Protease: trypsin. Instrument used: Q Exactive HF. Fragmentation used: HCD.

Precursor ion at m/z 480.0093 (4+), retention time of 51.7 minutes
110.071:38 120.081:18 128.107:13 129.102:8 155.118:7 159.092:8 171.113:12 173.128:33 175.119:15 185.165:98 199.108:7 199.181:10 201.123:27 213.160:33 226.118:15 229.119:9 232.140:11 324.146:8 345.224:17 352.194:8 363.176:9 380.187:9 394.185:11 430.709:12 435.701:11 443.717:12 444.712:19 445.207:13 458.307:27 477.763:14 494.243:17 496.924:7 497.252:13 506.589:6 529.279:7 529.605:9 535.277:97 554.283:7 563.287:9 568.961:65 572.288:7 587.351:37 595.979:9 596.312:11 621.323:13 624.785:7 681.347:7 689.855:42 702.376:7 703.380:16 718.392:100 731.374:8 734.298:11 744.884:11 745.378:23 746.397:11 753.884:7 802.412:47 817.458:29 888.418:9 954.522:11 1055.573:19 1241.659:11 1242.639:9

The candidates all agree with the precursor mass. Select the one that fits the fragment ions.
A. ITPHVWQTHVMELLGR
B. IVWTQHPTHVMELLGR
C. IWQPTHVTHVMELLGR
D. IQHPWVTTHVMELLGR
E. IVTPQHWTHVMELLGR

IVTPQHWTHVMELLGR, option E. A count of matched b and y ions gives 10 for A, 12 for B, 10 for C, 10 for D and 18 for E.

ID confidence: confident, 99%
Assignments: 110.071: Imm-H, 159.092: Imm-W, 171.113: int. LG, 173.128: int. VT-CO, 175.119: y1+, 185.165: a2+, 199.108: int. TP, 201.123: int. VT, 213.160: b2+, 226.118: int. PQ, 232.140: y2+, 324.146: int. HW, 345.224: y3+, 363.176: int. PQH, 458.307: y4+, 477.763: y8++, 535.277: y13+++, 568.961: y14+++, 587.351: y5+, 621.323: y10++, 681.347: y11-NH3++, 689.855: y11++, 718.392: y6+, 744.884: y12-H2O++, 745.378: y12-NH3++, 753.884: y12++, 802.412: y13++, 817.458: y7+, 954.522: y8+, 1055.573: y9+, 1241.659: y10+